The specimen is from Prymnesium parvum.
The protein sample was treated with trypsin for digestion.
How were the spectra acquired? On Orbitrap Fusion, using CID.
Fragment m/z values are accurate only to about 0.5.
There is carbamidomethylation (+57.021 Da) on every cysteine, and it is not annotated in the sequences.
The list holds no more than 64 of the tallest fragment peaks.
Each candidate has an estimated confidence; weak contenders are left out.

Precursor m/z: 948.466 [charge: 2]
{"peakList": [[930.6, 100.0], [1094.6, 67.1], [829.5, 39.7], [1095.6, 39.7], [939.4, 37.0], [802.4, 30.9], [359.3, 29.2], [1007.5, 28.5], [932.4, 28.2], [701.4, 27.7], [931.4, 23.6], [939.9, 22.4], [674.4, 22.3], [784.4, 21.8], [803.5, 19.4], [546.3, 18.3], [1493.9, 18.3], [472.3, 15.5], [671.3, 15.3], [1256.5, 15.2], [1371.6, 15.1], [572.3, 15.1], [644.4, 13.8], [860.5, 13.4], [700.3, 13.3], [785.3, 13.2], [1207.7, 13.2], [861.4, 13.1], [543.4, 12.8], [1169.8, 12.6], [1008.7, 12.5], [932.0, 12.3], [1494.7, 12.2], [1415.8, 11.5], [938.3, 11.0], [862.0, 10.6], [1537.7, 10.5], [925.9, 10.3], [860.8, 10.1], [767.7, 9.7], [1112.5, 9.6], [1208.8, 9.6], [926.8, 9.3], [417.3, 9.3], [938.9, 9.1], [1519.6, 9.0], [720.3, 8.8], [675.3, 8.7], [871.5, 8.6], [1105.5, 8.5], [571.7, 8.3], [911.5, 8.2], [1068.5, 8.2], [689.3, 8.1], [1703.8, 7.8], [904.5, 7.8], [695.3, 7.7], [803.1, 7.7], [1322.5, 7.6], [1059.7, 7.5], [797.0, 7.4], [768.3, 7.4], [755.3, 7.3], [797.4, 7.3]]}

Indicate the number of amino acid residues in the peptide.
Peptide length = 18 residues.

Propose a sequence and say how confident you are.
ESSVGNDISFSETAIALR [99%]

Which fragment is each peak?
359.3: y3, 472.3: y4, 543.4: y5, 644.4: y6, 860.5: y8, 1007.5: y9, 1094.6: y10, 1207.7: y11, 1322.5: y12, 797.0: y15^2, 689.3: b7, 802.4: b8, 1537.7: b15, 755.3: y7-18, 671.3: b7-18, 784.4: b8-18, 1105.5: b11-18, 1519.6: b15-18, 1703.8: b17-18, 939.4: precursor-18^2, 1008.7: y9 iso1, 1095.6: y10 iso1, 1208.8: y11 iso1